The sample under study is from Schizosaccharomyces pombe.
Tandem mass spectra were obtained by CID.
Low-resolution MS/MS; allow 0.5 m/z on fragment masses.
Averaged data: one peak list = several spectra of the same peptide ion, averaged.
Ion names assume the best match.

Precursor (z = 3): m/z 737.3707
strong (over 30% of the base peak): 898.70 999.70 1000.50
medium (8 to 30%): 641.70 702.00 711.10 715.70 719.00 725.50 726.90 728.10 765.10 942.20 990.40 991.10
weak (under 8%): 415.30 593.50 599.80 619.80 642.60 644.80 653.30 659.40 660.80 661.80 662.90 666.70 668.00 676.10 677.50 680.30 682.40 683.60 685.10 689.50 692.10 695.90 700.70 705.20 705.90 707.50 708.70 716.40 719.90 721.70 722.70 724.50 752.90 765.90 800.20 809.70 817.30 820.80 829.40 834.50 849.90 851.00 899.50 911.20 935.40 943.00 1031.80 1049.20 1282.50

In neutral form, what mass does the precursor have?
2209.090 Da, obtained as 3 × (m/z − 1.00728).

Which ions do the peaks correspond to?
1282.50 = y11, 641.70 = y11(2+), 715.70 = y12(2+), 765.10 = y13(2+), 849.90 = y15(2+), 898.70 = y16(2+), 942.20 = y17(2+), 999.70 = y18(2+), 1049.20 = y19(2+), 415.30 = b4, 682.40 = b7, 990.40 = y18-18(2+)

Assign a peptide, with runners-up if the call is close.
1. LVDSPGIVFPSSDSKDDLYR (0.99)